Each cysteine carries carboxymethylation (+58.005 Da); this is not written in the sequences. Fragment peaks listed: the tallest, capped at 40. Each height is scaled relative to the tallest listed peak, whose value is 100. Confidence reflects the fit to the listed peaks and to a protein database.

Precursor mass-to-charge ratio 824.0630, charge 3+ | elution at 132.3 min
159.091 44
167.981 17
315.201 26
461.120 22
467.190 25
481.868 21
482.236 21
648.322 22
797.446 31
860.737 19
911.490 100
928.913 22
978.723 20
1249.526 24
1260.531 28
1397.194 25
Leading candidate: CSATGNPTPMLEWIGGPSGQLPAK (prob. 60%); alternatively anything else (prob. 40%)
Measured neutral mass: 2469.167 Da
What each peak is:
ion	m/z
y3	315.201
y8	797.446
y10	911.490
b12	1260.531
imm. W	159.091

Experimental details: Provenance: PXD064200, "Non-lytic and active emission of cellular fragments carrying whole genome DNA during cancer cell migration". The biological material was derived from Mus musculus. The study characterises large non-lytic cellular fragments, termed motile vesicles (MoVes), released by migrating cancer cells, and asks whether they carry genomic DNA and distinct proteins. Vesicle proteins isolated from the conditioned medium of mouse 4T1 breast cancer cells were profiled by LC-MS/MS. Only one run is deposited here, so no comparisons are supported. Protease used: trypsin. What were the spectra measured on? Orbitrap Fusion.